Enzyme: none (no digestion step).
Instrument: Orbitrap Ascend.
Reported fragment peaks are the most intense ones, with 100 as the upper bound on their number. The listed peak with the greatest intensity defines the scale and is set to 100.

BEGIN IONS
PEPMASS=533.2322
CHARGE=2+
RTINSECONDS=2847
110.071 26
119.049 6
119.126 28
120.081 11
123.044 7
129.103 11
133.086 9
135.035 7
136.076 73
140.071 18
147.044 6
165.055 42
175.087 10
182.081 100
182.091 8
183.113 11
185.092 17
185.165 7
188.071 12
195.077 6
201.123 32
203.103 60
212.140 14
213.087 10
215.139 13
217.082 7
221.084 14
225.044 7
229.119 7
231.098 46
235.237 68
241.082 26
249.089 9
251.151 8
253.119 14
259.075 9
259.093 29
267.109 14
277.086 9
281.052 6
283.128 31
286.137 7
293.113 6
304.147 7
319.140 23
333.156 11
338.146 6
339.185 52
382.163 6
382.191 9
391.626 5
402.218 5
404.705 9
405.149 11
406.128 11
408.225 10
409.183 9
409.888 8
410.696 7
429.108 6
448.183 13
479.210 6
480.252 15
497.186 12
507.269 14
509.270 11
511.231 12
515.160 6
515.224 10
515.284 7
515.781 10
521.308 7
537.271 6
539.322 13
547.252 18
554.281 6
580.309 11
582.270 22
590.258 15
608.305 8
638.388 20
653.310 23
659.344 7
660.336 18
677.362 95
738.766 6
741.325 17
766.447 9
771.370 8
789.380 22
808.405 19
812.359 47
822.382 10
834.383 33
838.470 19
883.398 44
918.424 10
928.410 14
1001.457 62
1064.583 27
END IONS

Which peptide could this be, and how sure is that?
M(+15.99)EELVEHY (confidence 0.99)

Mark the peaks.
ion	m/z
imm(H)	110.071
imm(Y)	136.076
y1	182.081
b2-CH4SO	213.087
a2	249.089
b2-H2O	259.075
b2	277.086
y2	319.140
b3	406.128
y3	448.183
y4	547.252
b5-CH4SO	554.281
y5	660.336
y6-H2O	771.370
y6	789.380
y7	918.424
Further peaks fit a co-eluting peptide: TEMIHEAAY, 2+, precursor 532.74. Ions: b2 231.098, y2 253.119, y5 590.258, b6 741.325, b7 812.359, y7 834.383, b8 883.398